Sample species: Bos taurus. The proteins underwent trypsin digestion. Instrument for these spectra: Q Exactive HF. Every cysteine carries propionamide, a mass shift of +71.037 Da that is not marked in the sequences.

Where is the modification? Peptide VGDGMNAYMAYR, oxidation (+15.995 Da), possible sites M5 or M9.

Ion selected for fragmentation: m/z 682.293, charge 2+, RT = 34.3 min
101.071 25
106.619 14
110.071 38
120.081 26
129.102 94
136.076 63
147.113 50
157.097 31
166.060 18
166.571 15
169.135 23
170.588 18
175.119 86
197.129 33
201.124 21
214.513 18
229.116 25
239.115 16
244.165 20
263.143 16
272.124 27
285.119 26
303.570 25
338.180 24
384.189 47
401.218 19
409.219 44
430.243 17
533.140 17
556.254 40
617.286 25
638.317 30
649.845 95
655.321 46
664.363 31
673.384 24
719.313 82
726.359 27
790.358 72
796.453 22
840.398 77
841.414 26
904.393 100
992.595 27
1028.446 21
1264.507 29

The modification is assigned to M9: VGDGMNAYM[+15.9949]AYR. Checked against y5 at 719.313, y6 at 790.358 and y7 at 904.393: M9 fits, no fit for M5.

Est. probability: 0.99
Peaks accounted for:
175.119	y1
338.180	y2
409.219	y3
556.254	y4
719.313	y5
790.358	y6
904.393	y7
1264.507	y11
157.097	b2
272.124	b3
655.321	y5-CH4SO
726.359	y6-CH4SO
840.398	y7-CH4SO
129.102	a2
136.076	imm Y